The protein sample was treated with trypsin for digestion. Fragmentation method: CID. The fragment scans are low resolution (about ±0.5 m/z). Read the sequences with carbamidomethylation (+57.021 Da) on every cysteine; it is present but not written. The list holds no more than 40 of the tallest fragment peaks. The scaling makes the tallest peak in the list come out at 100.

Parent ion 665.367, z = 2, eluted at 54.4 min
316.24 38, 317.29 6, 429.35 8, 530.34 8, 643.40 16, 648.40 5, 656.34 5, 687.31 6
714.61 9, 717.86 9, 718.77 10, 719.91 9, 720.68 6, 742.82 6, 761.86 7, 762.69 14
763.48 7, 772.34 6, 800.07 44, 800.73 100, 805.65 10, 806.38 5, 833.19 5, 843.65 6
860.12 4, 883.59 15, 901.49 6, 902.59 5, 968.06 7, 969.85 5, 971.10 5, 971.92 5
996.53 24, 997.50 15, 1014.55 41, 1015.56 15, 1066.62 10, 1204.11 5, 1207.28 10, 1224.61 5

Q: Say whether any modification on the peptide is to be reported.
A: No reportable modification.

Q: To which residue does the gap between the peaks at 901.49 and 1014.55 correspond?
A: Gap of 113.06 observed, consistent with residue mass 113.08 for leucine or isoleucine (L/I).

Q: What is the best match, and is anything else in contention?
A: AVTQSAEITIPVT (prob. 0.99)

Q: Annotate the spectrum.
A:
- b10+, 1014.55
- y3+, 316.24
- b10-H2O+, 996.53
- y6+, 643.40
- b10+ isotope, 1015.56
- b9-H2O+, 883.59
- y4+, 429.35
- y5+, 530.34
- b9+, 901.49
- y8+, 843.65
- b7+, 687.31
- p-H2O++, 656.34
- b9+ isotope, 902.59

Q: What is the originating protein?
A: Heat shock protein beta-1 (Hspb1, P14602), residues 176 to 188.